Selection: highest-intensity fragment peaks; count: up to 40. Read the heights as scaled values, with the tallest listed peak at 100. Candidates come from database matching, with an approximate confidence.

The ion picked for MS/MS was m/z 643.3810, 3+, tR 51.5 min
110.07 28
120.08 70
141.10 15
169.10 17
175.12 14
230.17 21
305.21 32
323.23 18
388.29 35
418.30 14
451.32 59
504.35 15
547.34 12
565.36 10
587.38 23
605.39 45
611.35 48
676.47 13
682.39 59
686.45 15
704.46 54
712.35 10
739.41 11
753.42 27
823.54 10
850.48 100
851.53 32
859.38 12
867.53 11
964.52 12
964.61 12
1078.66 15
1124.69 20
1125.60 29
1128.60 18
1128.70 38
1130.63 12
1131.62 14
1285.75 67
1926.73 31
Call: K(tmtpro)ATVFLNPAAC(cam)K(tmtpro)
Probability correct: 90%
Close rivals: (tmtpro)-KATVFLNPAAC(cam)K(tmtpro) (5%)
These differ only in where the modification sits.
Elemental formula: C75[13C]14H148N18[15N]4O22S; Monoisotopic mass: 1927.1210 Da; Precursor error: +0.1 ppm; Backbone bonds with an ion: 10 of 11; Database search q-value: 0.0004; Measured neutral mass: 1927.121 Da; Order taken from the database: K1-A2
Fragment ions for the leading candidate:
110.07 28 unknown
120.08 70 immonium F
141.10 15 internal PA-CO
169.10 17 internal PA
175.12 14 unknown
230.17 21 unknown
305.21 32 intact tag
323.23 18 unknown
388.29 35 unknown
418.30 14 unknown
451.32 59 y1+
504.35 15 b2+
547.34 12 unknown
565.36 10 unknown
587.38 23 b3-H2O+
605.39 45 b3+
611.35 48 y2+
676.47 13 a4+
682.39 59 y3+
686.45 15 b4-H2O+
704.46 54 b4+
712.35 10 unknown
739.41 11 b11++
753.42 27 y4+
823.54 10 a5+
850.48 100 y5+
851.53 32 b5+
859.38 12 unknown
867.53 11 unknown
964.52 12 y6+
964.61 12 b6+
1078.66 15 b7+
1124.69 20 unknown
1125.60 29 unknown
1128.60 18 unknown
1128.70 38 unknown
1130.63 12 unknown
1131.62 14 unknown
1285.75 67 unknown
1926.73 31 unknown

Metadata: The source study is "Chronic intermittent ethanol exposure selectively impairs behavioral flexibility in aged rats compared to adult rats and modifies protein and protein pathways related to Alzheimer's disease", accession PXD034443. The sample under study is from Rattus norvegicus. The protein sample was treated with trypsin for digestion. The mass spectrometer used for acquisition was Q Exactive HF.